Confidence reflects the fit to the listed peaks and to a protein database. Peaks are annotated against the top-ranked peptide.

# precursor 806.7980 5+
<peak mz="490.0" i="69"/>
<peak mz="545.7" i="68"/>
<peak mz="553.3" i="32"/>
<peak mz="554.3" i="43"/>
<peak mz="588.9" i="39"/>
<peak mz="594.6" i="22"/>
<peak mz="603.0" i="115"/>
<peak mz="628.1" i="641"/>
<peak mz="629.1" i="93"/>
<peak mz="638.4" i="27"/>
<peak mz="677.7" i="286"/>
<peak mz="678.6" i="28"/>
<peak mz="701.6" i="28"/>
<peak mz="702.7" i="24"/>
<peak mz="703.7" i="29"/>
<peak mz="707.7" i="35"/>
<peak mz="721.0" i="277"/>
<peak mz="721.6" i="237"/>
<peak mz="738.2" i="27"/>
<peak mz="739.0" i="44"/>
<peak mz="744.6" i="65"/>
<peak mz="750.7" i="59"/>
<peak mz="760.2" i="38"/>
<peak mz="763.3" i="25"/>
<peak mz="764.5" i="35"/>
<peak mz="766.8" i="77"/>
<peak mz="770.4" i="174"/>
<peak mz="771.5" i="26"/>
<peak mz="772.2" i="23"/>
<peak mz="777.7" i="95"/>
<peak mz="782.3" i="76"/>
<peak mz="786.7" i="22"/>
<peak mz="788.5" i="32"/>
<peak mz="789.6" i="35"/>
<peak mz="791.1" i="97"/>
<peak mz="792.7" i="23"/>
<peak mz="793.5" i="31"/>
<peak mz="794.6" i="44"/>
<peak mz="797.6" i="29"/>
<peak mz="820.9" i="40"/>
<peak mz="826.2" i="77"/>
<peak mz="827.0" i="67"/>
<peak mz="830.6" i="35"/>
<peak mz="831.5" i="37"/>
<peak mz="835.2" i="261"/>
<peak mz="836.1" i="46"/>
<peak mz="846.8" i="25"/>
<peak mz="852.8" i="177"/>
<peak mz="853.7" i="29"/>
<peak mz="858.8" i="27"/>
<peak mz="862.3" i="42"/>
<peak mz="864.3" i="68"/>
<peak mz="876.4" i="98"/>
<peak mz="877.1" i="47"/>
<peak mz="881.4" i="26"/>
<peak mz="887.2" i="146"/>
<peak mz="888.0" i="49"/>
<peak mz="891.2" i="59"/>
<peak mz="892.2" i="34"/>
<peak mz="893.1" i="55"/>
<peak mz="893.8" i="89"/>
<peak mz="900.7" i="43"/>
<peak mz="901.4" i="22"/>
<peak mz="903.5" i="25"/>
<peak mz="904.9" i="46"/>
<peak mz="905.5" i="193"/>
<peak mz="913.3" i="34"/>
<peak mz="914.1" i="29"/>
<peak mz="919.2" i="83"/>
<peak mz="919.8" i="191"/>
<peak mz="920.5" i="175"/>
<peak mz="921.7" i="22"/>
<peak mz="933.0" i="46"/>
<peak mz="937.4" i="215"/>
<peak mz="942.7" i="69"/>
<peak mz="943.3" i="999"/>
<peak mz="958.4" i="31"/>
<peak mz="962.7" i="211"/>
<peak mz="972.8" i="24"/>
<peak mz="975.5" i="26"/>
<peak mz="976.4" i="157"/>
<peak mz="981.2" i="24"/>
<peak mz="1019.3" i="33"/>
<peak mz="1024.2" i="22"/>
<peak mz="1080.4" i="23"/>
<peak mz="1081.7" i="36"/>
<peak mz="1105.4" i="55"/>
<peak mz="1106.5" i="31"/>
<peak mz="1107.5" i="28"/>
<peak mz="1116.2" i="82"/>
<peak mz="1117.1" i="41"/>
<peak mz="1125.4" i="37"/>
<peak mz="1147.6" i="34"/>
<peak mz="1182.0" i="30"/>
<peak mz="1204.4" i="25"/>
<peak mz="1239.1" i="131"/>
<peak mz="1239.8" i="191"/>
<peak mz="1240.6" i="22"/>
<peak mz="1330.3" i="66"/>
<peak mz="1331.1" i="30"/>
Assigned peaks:
881.4,y7
628.1,y10^2+ +FEP
677.7,y11^2+ +V
721.0,y12^2+ +S
777.7,y13^2+ +L
835.2,y14^2+ +D
791.1,y20^3+
852.8,y22^3+ +GQ
876.4,y23^3+ +A
919.2,y24^3+ +E
1105.4,b10
1204.4,b11 +V
603.0,b11^2+
1239.1,b23^2+
1116.2,b21-18^2+
1106.5,b10 isotope
Plausible peptides:
#1 AITQGDEDM(ox)QVAEAGQPFKESLDLSVFEPDHINVKR | very strong, 98%
Modified residues: oxidation on M9
Chemical formula: C174H273N47O61S
Theoretical neutral mass: 4028.9426 Da
Intensity explained: 30%
Backbone bonds with an ion: 12 of 35
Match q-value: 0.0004
Neutral mass: 4028.954 Da
Stretches of unproven order: A1-Q10, G15-Q16, P17-L22, F27-P29, D30-R36

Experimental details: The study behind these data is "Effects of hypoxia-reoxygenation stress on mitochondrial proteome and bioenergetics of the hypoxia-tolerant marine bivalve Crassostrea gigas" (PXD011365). Sample from Magallana gigas. Protein cleavage by trypsin. For these spectra the fragmentation method was CID. MS2 resolution: low (0.5 m/z tolerance).